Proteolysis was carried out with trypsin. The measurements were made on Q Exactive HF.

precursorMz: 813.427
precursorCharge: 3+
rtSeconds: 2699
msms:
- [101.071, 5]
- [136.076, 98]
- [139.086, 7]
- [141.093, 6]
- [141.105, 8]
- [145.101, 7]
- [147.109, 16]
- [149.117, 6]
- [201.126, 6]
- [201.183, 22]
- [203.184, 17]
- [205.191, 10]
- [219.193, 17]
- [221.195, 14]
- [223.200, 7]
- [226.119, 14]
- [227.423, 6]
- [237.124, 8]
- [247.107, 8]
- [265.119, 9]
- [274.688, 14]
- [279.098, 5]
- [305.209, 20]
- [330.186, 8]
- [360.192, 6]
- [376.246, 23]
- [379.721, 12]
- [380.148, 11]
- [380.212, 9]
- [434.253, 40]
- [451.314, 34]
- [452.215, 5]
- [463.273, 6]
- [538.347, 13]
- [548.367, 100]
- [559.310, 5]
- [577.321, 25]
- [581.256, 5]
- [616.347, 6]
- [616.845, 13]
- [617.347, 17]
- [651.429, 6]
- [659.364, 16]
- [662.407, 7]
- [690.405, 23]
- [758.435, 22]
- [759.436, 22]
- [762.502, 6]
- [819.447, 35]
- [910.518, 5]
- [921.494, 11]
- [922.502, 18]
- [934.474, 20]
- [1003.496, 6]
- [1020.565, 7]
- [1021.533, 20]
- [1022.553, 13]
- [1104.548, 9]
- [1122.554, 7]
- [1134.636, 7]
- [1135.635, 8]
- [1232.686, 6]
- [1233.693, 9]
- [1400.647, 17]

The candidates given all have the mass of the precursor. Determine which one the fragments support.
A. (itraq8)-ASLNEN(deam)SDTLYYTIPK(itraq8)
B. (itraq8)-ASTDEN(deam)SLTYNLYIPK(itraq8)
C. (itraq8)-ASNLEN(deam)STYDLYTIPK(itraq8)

Candidate C. Number of matched b and y ions: 9 for A, 6 for B and 12 for C.

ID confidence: very strong, 99%
Assignments: 451.314 (y1); 548.367 (y2); 274.688 (y2++); 762.502 (y4); 376.246 (b1); 463.273 (b2); 577.321 (b3); 690.405 (b4); 819.447 (b5); 934.474 (b6); 1122.554 (b8); 1400.647 (b10); 559.310 (b3-H2O); 1003.496 (b7-H2O); 1104.548 (b8-H2O); 662.407 (a4); 237.124 (internal TY-CO); 247.107 (internal TY-H2O); 265.119 (internal TY); 279.098 (internal YD); 136.076 (Y immonium); 305.209 (tag ion)